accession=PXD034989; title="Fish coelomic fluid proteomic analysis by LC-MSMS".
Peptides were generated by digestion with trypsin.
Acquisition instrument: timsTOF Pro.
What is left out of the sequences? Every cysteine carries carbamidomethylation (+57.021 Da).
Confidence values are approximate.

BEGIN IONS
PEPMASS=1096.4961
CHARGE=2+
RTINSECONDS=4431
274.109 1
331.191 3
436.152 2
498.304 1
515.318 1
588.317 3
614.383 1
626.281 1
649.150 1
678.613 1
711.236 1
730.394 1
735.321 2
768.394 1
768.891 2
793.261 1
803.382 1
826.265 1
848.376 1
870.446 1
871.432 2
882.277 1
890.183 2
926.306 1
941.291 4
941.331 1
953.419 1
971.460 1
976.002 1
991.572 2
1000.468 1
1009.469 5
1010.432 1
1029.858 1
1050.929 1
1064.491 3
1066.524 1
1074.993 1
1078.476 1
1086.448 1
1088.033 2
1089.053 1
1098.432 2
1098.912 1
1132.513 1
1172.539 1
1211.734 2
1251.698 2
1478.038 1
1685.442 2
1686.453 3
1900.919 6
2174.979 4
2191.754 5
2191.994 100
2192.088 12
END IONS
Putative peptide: SSTCM(+15.99)ENDPYTLYVALSPK [90%]
Theoretical neutral mass: 2190.9813 Da
Bond coverage: 8 of 18
Precursor neutral mass: 2190.978 Da
Fragment matches: 331.191: y3+, 436.152: b4+, 515.318: y5+, 614.383: y6+, 826.265: b7+, 941.291: b8+, 991.572: y9+, 1000.468: y17-H2O++, 1009.469: y17++, 1064.491: precursor-CH4SO++, 1251.698: y11+